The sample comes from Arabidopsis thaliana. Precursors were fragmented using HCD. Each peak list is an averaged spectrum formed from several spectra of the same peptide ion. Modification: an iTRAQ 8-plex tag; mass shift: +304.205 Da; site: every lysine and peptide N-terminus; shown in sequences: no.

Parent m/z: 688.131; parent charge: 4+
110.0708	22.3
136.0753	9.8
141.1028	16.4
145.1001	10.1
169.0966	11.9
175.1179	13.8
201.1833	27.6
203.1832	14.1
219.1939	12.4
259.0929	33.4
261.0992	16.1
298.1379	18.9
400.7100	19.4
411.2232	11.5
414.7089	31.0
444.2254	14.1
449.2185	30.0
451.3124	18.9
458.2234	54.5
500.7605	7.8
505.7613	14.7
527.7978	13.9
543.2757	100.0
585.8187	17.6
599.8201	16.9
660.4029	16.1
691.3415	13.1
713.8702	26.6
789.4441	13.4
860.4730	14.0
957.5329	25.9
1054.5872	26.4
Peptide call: AEEGHSLGLIDAVVPPAELVTTAR
How sure: firm
Elemental formula: C114[13C]7H201N32[15N]O39
Calculated mass: 2748.4965 Da
Intensity explained: 76%
From protein: Peroxisomal fatty acid beta-oxidation multifunctional protein MFP2 (MFP2, Q9ZPI5)
Organism: Arabidopsis thaliana
Residues whose order the peaks leave open: A1-G4, L7-G8, I10-D11, A12-V14, L19-A23
Marked peaks:
175.1179,y1+
660.4029,y6+
789.4441,y7+
860.4730,y8+
957.5329,y9+
1054.5872,y10+
527.7978,y10++
691.3415,b4+
414.7089,b5++
458.2234,b6++
543.2757,b8++
599.8201,b9++
713.8702,b11++
449.2185,b6-H2O++
505.7613,b7-H2O++
141.1028,internal PA-CO
169.0966,internal PA
259.0929,internal EE
298.1379,internal PAE
411.2232,internal PAEL
110.0708,H immonium